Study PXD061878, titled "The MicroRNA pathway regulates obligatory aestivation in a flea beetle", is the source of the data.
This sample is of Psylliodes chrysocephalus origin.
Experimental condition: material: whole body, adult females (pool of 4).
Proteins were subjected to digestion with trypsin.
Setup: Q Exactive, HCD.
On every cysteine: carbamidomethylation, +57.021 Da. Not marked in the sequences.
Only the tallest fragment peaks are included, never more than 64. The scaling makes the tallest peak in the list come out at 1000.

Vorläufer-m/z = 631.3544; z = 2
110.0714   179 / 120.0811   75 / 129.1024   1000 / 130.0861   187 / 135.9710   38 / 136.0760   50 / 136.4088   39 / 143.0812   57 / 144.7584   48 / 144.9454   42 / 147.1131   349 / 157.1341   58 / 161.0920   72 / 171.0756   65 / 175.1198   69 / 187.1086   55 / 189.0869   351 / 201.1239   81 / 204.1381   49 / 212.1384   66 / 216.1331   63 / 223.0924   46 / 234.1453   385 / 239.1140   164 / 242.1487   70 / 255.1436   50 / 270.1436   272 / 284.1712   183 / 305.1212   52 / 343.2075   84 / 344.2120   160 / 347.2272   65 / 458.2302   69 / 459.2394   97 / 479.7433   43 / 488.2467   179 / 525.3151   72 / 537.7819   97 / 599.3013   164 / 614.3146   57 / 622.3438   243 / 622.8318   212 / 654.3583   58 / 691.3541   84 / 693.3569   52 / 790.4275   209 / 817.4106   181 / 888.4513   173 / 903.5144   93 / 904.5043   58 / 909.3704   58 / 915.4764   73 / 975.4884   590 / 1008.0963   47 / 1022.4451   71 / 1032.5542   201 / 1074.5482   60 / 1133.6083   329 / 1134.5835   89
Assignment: KTEIVNTEISK, 0.99
Modified residues: none; Monoisotopic mass: 1260.6925 Da; Error: +1.4 ppm; Matched intensity: 45%; Bond coverage: 8 of 10; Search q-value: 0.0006; Source protein: BRO1 domain-containing protein (PSYICH_LOCUS7960, A0A9P0CPY3); Protein positions: 209-219; Taxon: Psylliodes chrysocephalus; Order not fixed by the main ion series: N6-E8
Annotation:
mz,ion
129.1024,y(1)-18
130.0861,y(1)-17
147.1131,y(1)
212.1384,b(2)-18
216.1331,y(2)-18
234.1453,y(2)
347.2272,y(3)
459.2394,y(4)-17
622.3438,prec-18^2
622.8318,prec-17^2
691.3541,y(6)
790.4275,y(7)
903.5144,y(8)
915.4764,b(8)
1032.5542,y(9)
1133.6083,y(10)